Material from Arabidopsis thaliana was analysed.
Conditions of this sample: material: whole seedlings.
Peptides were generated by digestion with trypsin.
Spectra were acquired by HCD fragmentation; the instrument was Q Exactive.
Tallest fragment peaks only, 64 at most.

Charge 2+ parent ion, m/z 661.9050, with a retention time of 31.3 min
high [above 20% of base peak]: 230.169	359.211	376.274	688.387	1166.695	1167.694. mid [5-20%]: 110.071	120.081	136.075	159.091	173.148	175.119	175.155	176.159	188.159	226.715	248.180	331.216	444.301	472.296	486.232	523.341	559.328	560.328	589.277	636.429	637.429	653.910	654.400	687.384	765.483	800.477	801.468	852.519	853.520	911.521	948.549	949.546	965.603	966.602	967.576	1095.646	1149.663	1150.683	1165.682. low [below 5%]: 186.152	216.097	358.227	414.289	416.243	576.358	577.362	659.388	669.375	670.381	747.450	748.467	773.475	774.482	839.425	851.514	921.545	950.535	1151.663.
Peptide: [TMT6plex]-EISQLFK[TMT6plex], high, 99%
Modified residues: a TMT 6/10/11-plex tag on the N-terminus and a TMT 6/10/11-plex tag on K7; Monoisotopic mass: 1321.8011 Da; Bond coverage: 6 of 6; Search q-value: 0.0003; Precursor neutral mass: 1321.795 Da; Residues whose order the peaks leave open: none
Ions assigned:
| m/z | ion |
|---|---|
| 376.27 | y1 |
| 523.34 | y2 |
| 636.43 | y3 |
| 851.51 | y5 |
| 359.21 | b1 |
| 472.30 | b2 |
| 559.33 | b3 |
| 687.38 | b4 |
| 800.48 | b5 |
| 747.45 | y4-NH3 |
| 669.38 | b4-H2O |
| 331.22 | a1 |
| 444.30 | a2 |
| 659.39 | a4 |
| 120.08 | immonium F |
| 230.17 | tag ion |